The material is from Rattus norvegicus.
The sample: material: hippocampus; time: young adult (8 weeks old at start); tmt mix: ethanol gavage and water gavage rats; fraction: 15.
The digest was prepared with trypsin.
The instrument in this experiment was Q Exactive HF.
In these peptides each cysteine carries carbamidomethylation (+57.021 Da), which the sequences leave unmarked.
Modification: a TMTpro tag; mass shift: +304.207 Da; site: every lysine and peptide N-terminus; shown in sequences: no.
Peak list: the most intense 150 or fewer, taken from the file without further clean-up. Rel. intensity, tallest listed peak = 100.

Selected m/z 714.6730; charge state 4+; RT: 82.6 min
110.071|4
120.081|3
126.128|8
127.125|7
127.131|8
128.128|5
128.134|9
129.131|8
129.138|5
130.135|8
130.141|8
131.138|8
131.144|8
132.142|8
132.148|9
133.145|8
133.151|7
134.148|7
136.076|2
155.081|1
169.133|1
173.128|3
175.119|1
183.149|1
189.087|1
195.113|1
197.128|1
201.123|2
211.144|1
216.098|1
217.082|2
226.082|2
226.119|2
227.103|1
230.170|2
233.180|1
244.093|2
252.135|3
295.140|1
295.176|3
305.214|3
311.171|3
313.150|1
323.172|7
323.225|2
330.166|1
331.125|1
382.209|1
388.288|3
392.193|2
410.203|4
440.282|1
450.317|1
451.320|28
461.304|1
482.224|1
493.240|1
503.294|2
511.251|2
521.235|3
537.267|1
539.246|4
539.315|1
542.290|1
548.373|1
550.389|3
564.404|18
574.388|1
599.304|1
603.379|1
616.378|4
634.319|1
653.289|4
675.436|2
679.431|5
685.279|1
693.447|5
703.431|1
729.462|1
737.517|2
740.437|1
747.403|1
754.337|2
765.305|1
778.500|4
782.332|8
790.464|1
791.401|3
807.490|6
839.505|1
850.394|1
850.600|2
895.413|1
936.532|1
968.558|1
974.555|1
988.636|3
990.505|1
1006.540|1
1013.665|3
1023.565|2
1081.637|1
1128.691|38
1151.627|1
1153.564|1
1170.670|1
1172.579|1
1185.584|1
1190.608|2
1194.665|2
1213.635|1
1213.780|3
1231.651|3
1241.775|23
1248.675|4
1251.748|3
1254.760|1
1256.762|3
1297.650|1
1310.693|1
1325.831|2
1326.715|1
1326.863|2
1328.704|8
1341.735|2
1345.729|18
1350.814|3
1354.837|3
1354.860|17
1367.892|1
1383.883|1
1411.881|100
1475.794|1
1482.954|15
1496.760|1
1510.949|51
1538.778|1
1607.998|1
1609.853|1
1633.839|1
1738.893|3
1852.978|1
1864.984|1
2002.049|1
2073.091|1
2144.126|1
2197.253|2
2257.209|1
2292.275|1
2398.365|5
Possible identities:
  KLYDILGVPPGASENELK: 0.99
Modified residues: only the fixed ones
Formula: C112[13C]21H218N24[15N]6O37
Mass error: +0.1 ppm
Intensity explained: 77%
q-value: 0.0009
Neutral mass: 2854.663 Da
Termini: one end was not made by the enzyme
Annotation: b7 = 1411.881, b8 = 1510.949, b4 = 1128.691, y1 = 451.320, b5 = 1241.775, y2 = 564.404, y10 = 1345.729, b6 = 1354.860, a8 = 1482.954, tag reporter = 132.148, tag reporter = 128.134, y10-NH3 = 1328.704, tag reporter = 126.128, tag reporter = 127.131, tag reporter = 131.138, tag reporter = 130.135, tag reporter = 132.142, tag reporter = 129.131, tag reporter = 130.141, tag reporter = 131.144, tag reporter = 133.145, tag reporter = 127.125, int. PPGA = 323.172, tag reporter = 133.151, tag reporter = 134.148, y4 = 807.490, tag reporter = 129.138, y3 = 693.447, tag reporter = 128.128, y9 = 1248.675, int. PPGASE = 539.246, int. PPGAS = 410.203, int. PPG = 252.135, y9-NH3 = 1231.651, a5 = 1213.780, b3 = 1013.665, intact tag = 305.214, int. EN = 244.093, a6 = 1326.863, b1 = 737.517, b17-NH3^2 = 1194.665, b2 = 850.600, y6 = 1023.565, int. PGA = 226.119, int. EN-H2O = 226.082, immonium Y = 136.076, int. SE = 217.082, y3-H2O = 675.436, y5 = 936.532, int. VP = 197.128, int. GAS = 216.098, y4-NH3 = 790.464, int. VP-CO = 169.133, int. PG = 155.081, y8 = 1151.627, y6-NH3 = 1006.540, int. SE-CO = 189.087, a7 = 1383.883, int. SEN = 331.125, b16 = 2292.275, int. PGAS = 313.150, int. PP = 195.113, b9 = 1607.998